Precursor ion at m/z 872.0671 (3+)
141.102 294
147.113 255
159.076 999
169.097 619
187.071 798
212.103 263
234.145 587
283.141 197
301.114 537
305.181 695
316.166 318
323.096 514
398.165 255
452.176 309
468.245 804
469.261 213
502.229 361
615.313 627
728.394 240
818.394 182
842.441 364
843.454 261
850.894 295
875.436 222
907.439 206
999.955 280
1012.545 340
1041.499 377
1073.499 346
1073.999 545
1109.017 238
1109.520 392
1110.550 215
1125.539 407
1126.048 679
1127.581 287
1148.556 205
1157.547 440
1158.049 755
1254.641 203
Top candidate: DANPAFADLM[+15.9949]FEQNGLNLFYASK and a sodium ion in place of a proton (+21.982 Da), position not fixed by the fragments (confidence 90%)
Protein: Major outer membrane protein (Bd0427, Q6MQN4) | Position in protein: 102-124 | Organism: Bdellovibrio bacteriovorus | Observed mass: 2613.179 Da
Annotation: 141.102 [internal PA-CO]; 147.113 [y1]; 159.076 [a2]; 169.097 [internal PA]; 187.071 [b2]; 212.103 [internal NP]; 234.145 [y2]; 283.141 [internal ANP]; 301.114 [b3]; 305.181 [y3]; 316.166 [internal PAF]; 398.165 [b4]; 452.176 [b5-NH3]; 468.245 [y4]; 469.261 [y8-H2O²⁺]; 502.229 [internal PAFAD]; 615.313 [y5]; 728.394 [y6]; 842.441 [y7]; 999.955 [y17²⁺]; 1012.545 [y9]; 1041.499 [y18-CH4SO²⁺]; 1073.499 [y18²⁺]; 1073.999 [y18²⁺ iso1]; 1109.017 [y19²⁺]; 1109.520 [y19²⁺ iso1]; 1125.539 [y20-CH4SO²⁺]; 1126.048 [y20-CH4SO²⁺ iso1]; 1157.547 [y20²⁺]; 1158.049 [y20²⁺ iso1]; 1254.641 [y11]

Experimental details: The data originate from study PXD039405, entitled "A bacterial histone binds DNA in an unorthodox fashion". Sample conditions: organism: Bdellovibrio bacteriovorus; material: cells; extract: whole cell extract; method: Q Exactive, HCD, 120 min gradient. The digestion used trypsin. MS/MS fragmentation: HCD.